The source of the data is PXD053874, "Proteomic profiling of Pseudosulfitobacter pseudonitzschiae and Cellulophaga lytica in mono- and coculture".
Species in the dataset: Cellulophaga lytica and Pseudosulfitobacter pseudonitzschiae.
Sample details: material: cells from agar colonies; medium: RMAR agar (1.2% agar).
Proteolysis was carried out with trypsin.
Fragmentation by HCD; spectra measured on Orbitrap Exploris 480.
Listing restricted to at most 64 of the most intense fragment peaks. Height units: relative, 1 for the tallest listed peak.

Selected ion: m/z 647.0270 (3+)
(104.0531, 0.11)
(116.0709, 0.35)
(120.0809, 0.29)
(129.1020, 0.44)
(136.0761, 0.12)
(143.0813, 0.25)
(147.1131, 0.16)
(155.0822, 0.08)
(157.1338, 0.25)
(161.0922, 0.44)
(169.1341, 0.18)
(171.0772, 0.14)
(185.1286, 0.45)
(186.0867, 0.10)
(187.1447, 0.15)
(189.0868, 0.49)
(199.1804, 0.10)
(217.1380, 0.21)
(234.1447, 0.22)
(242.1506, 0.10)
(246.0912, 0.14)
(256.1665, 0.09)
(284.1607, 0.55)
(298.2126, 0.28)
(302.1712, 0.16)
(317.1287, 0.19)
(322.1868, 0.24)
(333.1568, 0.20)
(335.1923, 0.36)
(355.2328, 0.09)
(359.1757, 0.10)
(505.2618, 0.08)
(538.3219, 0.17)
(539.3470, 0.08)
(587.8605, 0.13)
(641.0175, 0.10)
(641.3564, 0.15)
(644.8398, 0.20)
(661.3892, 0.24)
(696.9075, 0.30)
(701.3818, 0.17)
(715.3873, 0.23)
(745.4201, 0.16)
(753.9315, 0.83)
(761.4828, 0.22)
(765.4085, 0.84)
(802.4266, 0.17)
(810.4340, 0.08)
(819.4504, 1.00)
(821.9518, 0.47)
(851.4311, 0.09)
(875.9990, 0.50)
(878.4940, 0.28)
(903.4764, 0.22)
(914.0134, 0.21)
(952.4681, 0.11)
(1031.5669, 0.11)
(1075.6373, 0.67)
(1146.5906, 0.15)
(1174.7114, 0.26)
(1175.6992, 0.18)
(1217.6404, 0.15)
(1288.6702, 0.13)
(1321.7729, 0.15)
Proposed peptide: STLMNAFVGEKLSIITSK
Conf.: confident
Not ruled out: none
Chemical formula: C86H147N21O27S; Precursor mass error: +4.9 ppm; Share of listed intensity explained: 56%; Cleavages seen: 11 of 17; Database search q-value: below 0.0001; Species: Cellulophaga lytica; Measured neutral mass: 1938.059 Da; Order not fixed by the main ion series: S1-T2, G9-K11, L12-I15
Identified fragments: 819.4504: y15²⁺ | 753.9315: y14²⁺ | 1075.6373: y10 | 284.1607: b3-H2O | 875.9990: y16²⁺ | 189.0868: b2 | 161.0922: a2 | 129.1020: y1-H2O | 335.1923: y3 | 696.9075: y13²⁺ | 120.0809: immonium F | 1174.7114: y11 | 661.3892: y12²⁺ | 761.4828: y7 | 234.1447: y2 | 333.1568: internal NAF | 317.1287: internal MNA | 538.3219: y10²⁺ | 147.1131: y1 | 745.4201: y14-NH3²⁺ | 302.1712: b3 | 641.3564: p-H2O³⁺ M+1 | 1321.7729: y12 | 246.0912: internal MN | 171.0772: b2-H2O | 587.8605: y11²⁺ | 104.0531: immonium M | 359.1757: internal LMN | 186.0867: internal NA | 641.0175: p-H2O³⁺